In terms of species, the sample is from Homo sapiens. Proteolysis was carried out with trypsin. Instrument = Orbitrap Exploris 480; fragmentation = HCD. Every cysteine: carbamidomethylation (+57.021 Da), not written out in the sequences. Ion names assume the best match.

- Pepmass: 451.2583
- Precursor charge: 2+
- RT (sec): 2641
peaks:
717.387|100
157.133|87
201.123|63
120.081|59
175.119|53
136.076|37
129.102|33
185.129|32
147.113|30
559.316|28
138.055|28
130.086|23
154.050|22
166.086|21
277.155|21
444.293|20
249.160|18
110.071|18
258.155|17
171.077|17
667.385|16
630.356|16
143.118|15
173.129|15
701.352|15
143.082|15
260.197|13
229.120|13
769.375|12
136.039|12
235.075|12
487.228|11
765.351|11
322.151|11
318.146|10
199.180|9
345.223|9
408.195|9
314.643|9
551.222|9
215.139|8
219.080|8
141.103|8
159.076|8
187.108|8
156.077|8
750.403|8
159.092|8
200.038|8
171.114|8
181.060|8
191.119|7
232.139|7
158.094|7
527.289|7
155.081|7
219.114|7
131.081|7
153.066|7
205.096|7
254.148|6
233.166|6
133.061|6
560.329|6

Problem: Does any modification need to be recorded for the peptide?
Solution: No, none.

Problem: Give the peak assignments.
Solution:
| m/z | ion |
|---|---|
| 175.119 | y1 +R |
| 232.139 | y2 +G |
| 345.223 | y3 +L |
| 444.293 | y4 +V |
| 559.316 | y5 +D |
| 630.356 | y6 +A |
| 717.387 | y7 +S |
| 185.129 | b2 +AL |
| 158.094 | y1-NH3 |
| 254.148 | b3-H2O |
| 157.133 | a2 |

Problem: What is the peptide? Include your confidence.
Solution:
* ALSADVLGR | almost certain